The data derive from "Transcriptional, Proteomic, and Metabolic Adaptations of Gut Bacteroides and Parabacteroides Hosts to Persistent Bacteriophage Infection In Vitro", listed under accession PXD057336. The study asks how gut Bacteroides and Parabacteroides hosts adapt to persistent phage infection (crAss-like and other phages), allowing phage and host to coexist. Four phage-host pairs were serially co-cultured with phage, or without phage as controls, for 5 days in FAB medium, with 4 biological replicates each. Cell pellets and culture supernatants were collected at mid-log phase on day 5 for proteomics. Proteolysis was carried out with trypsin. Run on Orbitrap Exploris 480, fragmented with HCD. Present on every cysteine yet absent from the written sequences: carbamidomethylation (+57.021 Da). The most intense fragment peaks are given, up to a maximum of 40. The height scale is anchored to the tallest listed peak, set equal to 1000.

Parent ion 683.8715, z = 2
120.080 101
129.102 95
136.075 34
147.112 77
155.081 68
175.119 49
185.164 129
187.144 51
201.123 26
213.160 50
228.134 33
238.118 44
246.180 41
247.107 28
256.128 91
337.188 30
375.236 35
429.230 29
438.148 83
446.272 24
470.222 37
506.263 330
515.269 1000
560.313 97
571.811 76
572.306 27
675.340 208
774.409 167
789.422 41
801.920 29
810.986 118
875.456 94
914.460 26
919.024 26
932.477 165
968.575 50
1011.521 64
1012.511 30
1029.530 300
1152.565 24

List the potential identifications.
[-17.0265]-QILPGTVDNASLR - 99%

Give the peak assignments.
155.081: internal PG | 175.119: y1 | 201.123: internal TV | 238.118: internal PGT-H2O | 256.128: internal PGT | 375.236: y3 | 429.230: y8-H2O(2+) | 446.272: y4 | 470.222: internal PGTVD | 506.263: y10-H2O(2+) | 515.269: y10(2+) | 560.313: y5 | 571.811: y11(2+) | 675.340: y6 | 774.409: y7 | 875.456: y8 | 914.460: y9-H2O | 932.477: y9 | 1011.521: y10-H2O | 1012.511: y10-NH3 | 1029.530: y10

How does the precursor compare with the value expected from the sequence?
From the calculated m/z, 683.8699, an error of +2.4 ppm follows.